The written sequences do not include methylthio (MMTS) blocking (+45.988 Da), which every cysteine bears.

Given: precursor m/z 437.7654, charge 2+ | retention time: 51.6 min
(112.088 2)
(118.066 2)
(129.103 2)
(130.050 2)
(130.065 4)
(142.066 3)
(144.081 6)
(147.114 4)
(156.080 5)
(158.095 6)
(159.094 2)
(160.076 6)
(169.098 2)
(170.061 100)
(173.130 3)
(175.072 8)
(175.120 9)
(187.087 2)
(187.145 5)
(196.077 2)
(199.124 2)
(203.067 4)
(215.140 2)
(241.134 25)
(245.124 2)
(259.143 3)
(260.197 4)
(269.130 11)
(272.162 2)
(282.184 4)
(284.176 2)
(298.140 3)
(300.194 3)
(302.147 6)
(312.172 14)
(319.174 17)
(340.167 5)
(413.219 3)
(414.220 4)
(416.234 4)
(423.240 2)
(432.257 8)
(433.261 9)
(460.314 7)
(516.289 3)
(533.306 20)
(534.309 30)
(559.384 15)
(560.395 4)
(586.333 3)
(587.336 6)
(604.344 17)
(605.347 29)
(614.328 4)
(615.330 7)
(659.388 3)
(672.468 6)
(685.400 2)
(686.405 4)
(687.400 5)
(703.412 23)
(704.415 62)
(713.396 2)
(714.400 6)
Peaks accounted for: y1 +K 147.11 | y2 +I 260.20 | y4 +SL 460.31 | y5 +V 559.38 | y6 +I 672.47 | b2 +DS 203.07 | b6 615.33 | y1-H2O 129.10 | b3-H2O 298.14 | a2 175.07
Proposed peptide: DSIVSLIK
Confidence in the match: 90%
Molecular formula: C39H71N9O13; Calculated mass: 873.5171 Da; Error: -1.0 ppm; Explained intensity: 10%; Bonds covered: 5 of 7; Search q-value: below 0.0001; From protein: Valine--tRNA ligase, mitochondrial (VAS1, P07806); Protein positions: 990-997; Neutral mass: 873.516 Da; Stretches of unproven order: D1-S2, S5-L6

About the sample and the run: The sample was obtained from Saccharomyces cerevisiae. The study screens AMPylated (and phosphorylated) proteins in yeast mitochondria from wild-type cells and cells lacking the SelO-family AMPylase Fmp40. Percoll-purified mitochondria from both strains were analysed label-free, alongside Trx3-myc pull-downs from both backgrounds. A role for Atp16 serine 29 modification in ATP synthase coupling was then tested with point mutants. Digestion was done with trypsin.